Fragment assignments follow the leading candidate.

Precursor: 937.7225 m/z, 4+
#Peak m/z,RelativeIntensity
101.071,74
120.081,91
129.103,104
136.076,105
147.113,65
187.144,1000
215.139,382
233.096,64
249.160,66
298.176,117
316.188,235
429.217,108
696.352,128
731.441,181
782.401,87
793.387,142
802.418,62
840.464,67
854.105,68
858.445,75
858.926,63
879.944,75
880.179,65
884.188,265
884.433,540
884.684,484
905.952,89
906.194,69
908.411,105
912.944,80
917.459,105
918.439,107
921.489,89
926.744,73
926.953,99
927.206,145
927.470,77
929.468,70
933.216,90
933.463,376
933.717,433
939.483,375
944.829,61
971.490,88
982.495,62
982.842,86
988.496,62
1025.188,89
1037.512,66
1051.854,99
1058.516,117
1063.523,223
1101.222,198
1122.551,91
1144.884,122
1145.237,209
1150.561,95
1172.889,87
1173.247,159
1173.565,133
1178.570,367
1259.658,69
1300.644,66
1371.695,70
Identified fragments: Q immonium 101.071 | y1-H2O 129.103 | y1 147.113 | a2 187.144 | b2 215.139 | int(TM) 233.096 | b3-H2O 298.176 | b3 316.188 | b4-H2O 429.217 | y11++ 696.352 | y6 793.387 | y28++++ 858.926 | y29++++ 884.188 | y29++++ isotope 884.433 | y29++++ 2nd isotope 884.684 | y7 908.411 | prec-H2O++++ 933.216 | prec-NH3++++ 933.463 | prec-NH3++++ isotope 933.717 | y23+++ 939.483 | y25+++ 1025.188 | y26+++ 1063.523 | y27+++ 1101.222 | y28+++ 1144.884 | y9 1150.561 | y29+++ 1178.570
Likeliest peptide: TITMLDEQKEQLNRIEEGLDQINKDMRETEK
Assignment confidence: fairly confident
Not ruled out: none
Modifications: none
Chemical formula: C155H263N45O58S2
Monoisotopic mass: 3746.8455 Da
Precursor error: +4.1 ppm
Bonds covered: 11 of 30
Protein match: Synaptosomal-associated protein 23 (SNAP23, O00161)
Organism: Homo sapiens
Residues whose order the peaks leave open: T1-I2, E7-Q8, K9-D20, Q21-I22, N23-K24, M26-E30

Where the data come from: organism=Homo sapiens. Sample details: extract: whole proteome; method: triplex SILAC (light/medium/heavy), basic reversed-phase fractionation, Q Exactive; silac mix: light DMSO, medium lenalidomide 1 uM, heavy lenalidomide 10 uM; fraction: 08. Proteins were proteolysed with trypsin. The method of fragmentation was HCD.